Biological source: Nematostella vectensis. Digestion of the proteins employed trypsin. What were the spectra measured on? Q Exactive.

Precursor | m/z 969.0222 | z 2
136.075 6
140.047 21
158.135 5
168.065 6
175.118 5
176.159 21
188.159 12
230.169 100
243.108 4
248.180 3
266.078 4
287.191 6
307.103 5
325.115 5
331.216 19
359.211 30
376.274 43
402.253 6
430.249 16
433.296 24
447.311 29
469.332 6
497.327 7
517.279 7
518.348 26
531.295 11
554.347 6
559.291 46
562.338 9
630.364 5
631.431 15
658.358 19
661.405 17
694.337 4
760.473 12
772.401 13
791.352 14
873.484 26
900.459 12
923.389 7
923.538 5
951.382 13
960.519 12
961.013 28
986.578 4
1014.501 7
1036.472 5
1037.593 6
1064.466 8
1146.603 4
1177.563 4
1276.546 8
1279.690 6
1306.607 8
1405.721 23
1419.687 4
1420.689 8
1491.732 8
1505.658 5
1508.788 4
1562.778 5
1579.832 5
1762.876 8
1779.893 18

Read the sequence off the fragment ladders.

The precursor ion (m/z 969.0222, charge 2+) has a neutral mass of 1936.030 Da.

Reading from the C-terminal end, the y series starts at water plus a proton (19.018):
y1 376.274: +357.256 = K(+229.16)
y2 447.311: +71.037 = A
y3 518.348: +71.037 = A
y4 631.431: +113.083 = L/I
y5 760.473: +129.042 = E
y6 923.538: +163.065 = Y
y 1279.690: +356.152 = a gap of unknown composition
Going from the last y ion to the whole peptide (MH+): 657.35 = a gap of unknown composition

With a proton (1.007) as the starting point, the b ladder from the N-terminus reads:
b1 359.211: +358.204 = E with the terminal +229.16
b2 430.249: +71.038 = A
b3 559.291: +129.042 = E
b4 658.358: +99.067 = V
b5 772.401: +114.043 = N
b6 900.459: +128.058 = Q
b7 1014.501: +114.042 = N
b8 1177.563: +163.062 = Y
b9 1306.607: +129.044 = E
b10 1419.687: +113.080 = L/I
Remainder from the last b ion to MH+ minus water: 499.34 = a gap of unknown composition

Matched to (+229.16)-EAEVNQNYELAAK(+229.16), 1936.031 Da calc. The ladders do not distinguish L from I.

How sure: confident
Fragment assignments: 376.274 -> y(1), 447.311 -> y(2), 518.348 -> y(3), 631.431 -> y(4), 760.473 -> y(5), 923.538 -> y(6), 1279.690 -> y(9), 359.211 -> b(1), 430.249 -> b(2), 559.291 -> b(3), 658.358 -> b(4), 772.401 -> b(5), 900.459 -> b(6), 1014.501 -> b(7), 1177.563 -> b(8), 1306.607 -> b(9), 1419.687 -> b(10), 331.216 -> a(1), 402.253 -> a(2), 531.295 -> a(3), 630.364 -> a(4), 243.108 -> internal NQ, 136.075 -> imm Y, 230.169 -> cleaved tag